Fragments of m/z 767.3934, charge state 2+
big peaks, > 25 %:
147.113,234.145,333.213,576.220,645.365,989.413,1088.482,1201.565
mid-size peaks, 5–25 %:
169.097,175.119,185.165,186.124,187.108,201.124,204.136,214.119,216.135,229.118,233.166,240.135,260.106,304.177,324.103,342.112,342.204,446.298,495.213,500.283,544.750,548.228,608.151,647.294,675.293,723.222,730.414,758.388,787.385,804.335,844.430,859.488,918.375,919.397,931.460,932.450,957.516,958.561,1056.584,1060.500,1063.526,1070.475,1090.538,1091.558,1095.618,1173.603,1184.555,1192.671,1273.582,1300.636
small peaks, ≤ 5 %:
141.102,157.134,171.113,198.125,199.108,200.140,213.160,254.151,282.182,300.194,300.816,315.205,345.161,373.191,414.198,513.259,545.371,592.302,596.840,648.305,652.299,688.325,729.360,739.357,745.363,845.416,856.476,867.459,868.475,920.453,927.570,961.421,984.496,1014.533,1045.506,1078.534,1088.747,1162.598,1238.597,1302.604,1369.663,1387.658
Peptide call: C(+39.99)TPPHVENAVIVSK (75%)
Precursor neutral mass: 1532.772 Da
Labelled peaks: y1 +K (147.11); y2 +S (234.15); y3 +V (333.21); y4 +I (446.30); y5 +V (545.37); y8 +ENA (859.49); y9 +V (958.56); y10 +H (1095.62); y11 +P (1192.67); y11^2 (596.84); y12^2 +P (645.37); b3 +C(+39.99)TP (342.11); b5 +PH (576.22); b6 +V (675.29); b7 +E (804.34); b8 +N (918.38); b9 +A (989.41); b9^2 (495.21); b10 +V (1088.48); b10^2 (544.75); b11 +I (1201.57); b12 +V (1300.64); b13 +S (1387.66); y2-H2O (216.14); y3-H2O (315.21); b3-H2O (324.10); b10-H2O (1070.48); b13-H2O (1369.66); a5 (548.23); a6 (647.29); a9 (961.42); prec-H2O^2 (758.39); int VS-H2O (169.10); int AV (171.11); int VI-CO (185.17); int VS (187.11); int TP (199.11); int VE-CO (201.12); int VI (213.16); int VE (229.12); int IVS-H2O (282.18); int IVS (300.19); int VENA (414.20)

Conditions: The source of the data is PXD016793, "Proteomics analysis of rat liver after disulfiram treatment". The analysed material came from Rattus norvegicus. Sample conditions: strain: Sprague-Dawley; material: liver; treatment: disulfiram; dose: 100 mg/kg body weight; medium: standard diet; time: 12 weeks. Cleaved with trypsin. The fragmentation method was HCD, and the measurements were made on Q Exactive.